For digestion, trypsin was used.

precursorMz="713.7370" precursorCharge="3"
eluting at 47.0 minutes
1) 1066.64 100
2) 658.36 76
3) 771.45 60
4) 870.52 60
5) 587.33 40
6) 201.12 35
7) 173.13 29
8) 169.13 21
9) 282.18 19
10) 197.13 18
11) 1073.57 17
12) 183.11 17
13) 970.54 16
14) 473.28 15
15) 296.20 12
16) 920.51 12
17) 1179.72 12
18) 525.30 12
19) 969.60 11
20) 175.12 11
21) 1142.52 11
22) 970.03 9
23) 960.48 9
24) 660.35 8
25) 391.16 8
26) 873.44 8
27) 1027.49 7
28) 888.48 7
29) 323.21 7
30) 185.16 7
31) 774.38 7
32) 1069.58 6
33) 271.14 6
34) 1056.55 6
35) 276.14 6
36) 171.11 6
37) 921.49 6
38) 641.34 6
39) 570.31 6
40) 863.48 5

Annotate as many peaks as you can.
175.12 y1 +R; 473.28 y4 +GQI; 587.33 y5 +N; 658.36 y6 +A; 771.45 y7 +L; 870.52 y8 +V; 1066.64 y10 +PV; 1179.72 y11 +L; 863.48 y16^2+; 920.51 y17^2+ +N; 201.12 b2 +VT; 960.48 b9; 1073.57 b10 +L; 641.34 y6-NH3; 525.30 y10-NH3^2+; 183.11 b2-H2O; 282.18 b3-H2O; 1056.55 b10-NH3; 173.13 a2; 169.13 PV-CO internal; 197.13 PV internal; 271.14 VNG internal; 276.14 M[Oxidation]K internal; 296.20 PVV internal; 391.16 DM[Oxidation]K internal

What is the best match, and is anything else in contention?
1. VTVNGVDM[Oxidation]KLPVVLANGQIR, probability 99%

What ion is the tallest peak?
m/z 1066.64 is labelled y10, which refers to the last 10 residues (PVVLANGQIR), charge 1+.